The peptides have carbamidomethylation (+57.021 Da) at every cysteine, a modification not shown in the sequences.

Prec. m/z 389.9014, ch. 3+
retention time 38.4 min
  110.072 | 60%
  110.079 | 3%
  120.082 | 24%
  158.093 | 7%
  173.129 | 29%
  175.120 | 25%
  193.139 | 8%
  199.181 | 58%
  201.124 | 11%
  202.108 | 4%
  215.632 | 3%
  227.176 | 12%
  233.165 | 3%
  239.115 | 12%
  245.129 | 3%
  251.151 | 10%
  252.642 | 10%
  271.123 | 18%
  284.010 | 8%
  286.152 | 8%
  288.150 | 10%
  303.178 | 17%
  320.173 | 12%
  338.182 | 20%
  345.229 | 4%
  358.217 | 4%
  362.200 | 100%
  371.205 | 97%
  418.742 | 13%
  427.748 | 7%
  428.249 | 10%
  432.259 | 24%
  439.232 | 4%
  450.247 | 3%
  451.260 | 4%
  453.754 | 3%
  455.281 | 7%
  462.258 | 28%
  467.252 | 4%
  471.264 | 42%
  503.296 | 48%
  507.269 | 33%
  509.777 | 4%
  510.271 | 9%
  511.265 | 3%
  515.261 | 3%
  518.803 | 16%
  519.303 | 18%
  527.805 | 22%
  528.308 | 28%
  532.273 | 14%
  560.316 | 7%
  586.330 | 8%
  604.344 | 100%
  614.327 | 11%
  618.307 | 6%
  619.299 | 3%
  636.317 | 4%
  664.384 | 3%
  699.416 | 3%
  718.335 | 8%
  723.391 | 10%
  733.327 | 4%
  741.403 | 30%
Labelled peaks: y1 at 175.120, y3 at 345.229, y4 at 432.259, y5 at 503.296, y6 at 604.344, y7 at 741.403, y7²⁺ at 371.205, y8²⁺ at 427.748, y9²⁺ at 471.264, y10²⁺ at 527.805, b2 at 227.176, y1-NH3 at 158.093, y6-H2O at 586.330, y7-H2O at 723.391, y7-H2O²⁺ at 362.200, y8-H2O²⁺ at 418.742, y9-H2O²⁺ at 462.258, y10-H2O²⁺ at 518.803, a2 at 199.181, int. LS-CO at 173.129, int. LS at 201.124, int. HT at 239.115, int. LH at 251.151, int. SLH-H2O at 320.173, int. SLH at 338.182, int. SLHT at 439.232, H immonium at 110.072, y10-H2O²⁺ isotope at 519.303, y10²⁺ isotope at 528.308
Sequences that fit: {"LLSLHTASGLR": "99%"}
Elemental formula: C51H90N16O15
Theoretical neutral mass: 1166.6772 Da
Explained intensity: 76%
Species: Homo sapiens

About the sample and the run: The specimen is from Homo sapiens. Fragmentation was carried out by HCD.